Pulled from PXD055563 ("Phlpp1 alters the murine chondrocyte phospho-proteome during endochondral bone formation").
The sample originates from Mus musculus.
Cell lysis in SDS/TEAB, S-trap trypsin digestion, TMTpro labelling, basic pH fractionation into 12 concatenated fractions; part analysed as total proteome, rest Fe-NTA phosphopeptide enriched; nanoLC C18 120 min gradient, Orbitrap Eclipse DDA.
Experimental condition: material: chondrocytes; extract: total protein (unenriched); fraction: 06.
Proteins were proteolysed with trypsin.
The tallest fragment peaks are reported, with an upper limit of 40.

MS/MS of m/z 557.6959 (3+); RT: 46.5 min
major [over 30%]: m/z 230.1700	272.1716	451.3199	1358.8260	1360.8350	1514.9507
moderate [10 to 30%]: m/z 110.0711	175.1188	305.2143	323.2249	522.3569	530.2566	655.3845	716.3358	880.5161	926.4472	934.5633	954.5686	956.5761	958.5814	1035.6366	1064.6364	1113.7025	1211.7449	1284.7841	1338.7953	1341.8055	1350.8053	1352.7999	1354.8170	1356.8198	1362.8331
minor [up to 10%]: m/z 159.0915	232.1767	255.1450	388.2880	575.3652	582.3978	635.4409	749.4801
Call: [+304.2071]-K[+304.2071]GQNLAK[+304.2071] - highly likely, 90%
Formula: C56[13C]21H134N14[15N]6O19
Calculated monoisotopic mass: 1670.0661 Da
Precursor error: -0.1 ppm
Matched intensity: 14%
Cleavages seen: 5 of 6
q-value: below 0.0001
Protein match: Vigilin (Hdlbp, Q8VDJ3)
Location: 383-389
Species: Mus musculus
Neutral mass: 1670.066 Da
Residues whose order the peaks leave open: G2-Q3
Fragment assignments: 451.3199 = y1, 522.3569 = y2, 305.2143 = intact tag, 934.5633 = y6, 749.4801 = y4, 575.3652 = b5++, 635.4409 = y3